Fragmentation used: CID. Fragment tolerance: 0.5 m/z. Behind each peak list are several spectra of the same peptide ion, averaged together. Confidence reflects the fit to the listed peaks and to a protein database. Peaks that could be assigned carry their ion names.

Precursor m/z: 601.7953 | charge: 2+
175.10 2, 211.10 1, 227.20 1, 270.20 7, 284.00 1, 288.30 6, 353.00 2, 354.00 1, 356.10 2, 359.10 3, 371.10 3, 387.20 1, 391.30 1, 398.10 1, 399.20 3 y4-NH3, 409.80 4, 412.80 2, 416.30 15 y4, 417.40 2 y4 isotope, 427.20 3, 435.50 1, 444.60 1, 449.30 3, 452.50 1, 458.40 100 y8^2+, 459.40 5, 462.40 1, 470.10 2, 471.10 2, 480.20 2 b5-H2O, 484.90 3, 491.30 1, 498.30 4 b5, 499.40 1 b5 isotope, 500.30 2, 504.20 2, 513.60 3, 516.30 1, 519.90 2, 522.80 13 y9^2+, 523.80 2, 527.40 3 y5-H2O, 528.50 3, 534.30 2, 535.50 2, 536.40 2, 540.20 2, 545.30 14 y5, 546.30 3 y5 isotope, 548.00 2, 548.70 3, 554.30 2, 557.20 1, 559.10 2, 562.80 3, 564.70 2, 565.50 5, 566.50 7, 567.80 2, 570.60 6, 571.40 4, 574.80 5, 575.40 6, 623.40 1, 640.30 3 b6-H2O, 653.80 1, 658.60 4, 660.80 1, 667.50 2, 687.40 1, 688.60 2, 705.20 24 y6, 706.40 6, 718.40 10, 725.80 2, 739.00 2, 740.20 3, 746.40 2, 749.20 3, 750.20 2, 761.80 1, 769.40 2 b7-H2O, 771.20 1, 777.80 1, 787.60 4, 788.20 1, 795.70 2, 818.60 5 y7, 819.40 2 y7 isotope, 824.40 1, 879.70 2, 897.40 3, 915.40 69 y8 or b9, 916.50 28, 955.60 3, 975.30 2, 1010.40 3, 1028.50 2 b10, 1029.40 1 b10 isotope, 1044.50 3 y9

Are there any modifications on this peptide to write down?
Yes, namely carbamidomethylation on C6.

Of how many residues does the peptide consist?
11 residues in total.

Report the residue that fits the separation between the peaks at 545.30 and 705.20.
The two peaks differ by 159.90; this matches cysteine (C) with carbamidomethylation, residue mass 160.03.

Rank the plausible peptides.
GTEPLC[Carbamidomethyl]EGALR (confidence 99%)

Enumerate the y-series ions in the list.
y4, y5, y6, y7, y8 and y9.

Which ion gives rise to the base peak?
At m/z 458.40 the ion is y8^2+, which denotes the last 8 residues (PLCEGALR), charge 2+.

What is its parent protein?
Histidinol-phosphate aminotransferase (his3, P36605), residues 347 to 357.

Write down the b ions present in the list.
b5 and b10.